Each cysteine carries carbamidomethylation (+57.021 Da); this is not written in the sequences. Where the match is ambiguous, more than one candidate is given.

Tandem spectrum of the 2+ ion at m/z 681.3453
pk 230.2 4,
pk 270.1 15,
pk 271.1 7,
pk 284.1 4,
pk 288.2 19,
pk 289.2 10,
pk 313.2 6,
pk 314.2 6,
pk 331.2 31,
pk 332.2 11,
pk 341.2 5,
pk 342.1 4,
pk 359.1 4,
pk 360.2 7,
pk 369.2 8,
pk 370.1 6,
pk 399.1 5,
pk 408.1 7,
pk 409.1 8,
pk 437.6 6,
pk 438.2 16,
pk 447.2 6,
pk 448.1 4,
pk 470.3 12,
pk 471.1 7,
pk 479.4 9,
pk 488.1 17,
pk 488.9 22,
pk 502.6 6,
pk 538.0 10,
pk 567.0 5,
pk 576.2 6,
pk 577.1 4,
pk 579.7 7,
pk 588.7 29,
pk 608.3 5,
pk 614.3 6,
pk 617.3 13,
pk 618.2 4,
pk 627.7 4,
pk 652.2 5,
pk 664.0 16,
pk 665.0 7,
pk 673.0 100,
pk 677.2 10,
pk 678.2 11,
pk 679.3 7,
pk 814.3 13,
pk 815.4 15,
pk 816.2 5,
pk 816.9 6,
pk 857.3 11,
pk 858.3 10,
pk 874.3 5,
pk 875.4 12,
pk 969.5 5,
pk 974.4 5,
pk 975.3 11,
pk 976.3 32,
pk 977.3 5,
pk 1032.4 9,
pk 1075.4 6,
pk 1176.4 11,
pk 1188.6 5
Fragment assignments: 614.3 -> y5, 874.3 -> y7, 438.2 -> y7 2+, 617.3 -> y10 2+, 359.1 -> b3, 488.1 -> b4, 313.2 -> y2-H2O, 341.2 -> b3-H2O, 470.3 -> b4-H2O, 331.2 -> y2 or a3
Candidates, best first:
1. ETKEPYPADRR (almost certain, 98%)
Mods: none; Calculated monoisotopic mass: 1360.6735 Da; Matched intensity: 17%; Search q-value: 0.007; Source protein: L-Lysine--8-amino-7-oxononanoate transaminase (bioK, P53555); Location: 383-393; Taxon: Bacillus subtilis; Neutral mass: 1360.676 Da; Stretches of unproven order: T2-K3, P5-Y6, P7-R11

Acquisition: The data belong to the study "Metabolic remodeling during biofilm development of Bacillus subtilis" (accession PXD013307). The sample originates from Bacillus subtilis subsp. subtilis NCIB 3610 = ATCC 6051 = DSM 10. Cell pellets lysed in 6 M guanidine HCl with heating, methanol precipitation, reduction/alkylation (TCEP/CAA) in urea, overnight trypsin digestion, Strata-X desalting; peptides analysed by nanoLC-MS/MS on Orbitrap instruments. Experimental condition: strain: NCIB 3610; material: pellicle biofilm cells; time: 32 h. Digestion enzyme: trypsin. Fragmented by HCD. Fragment masses are of low resolution, good to about 0.5 m/z.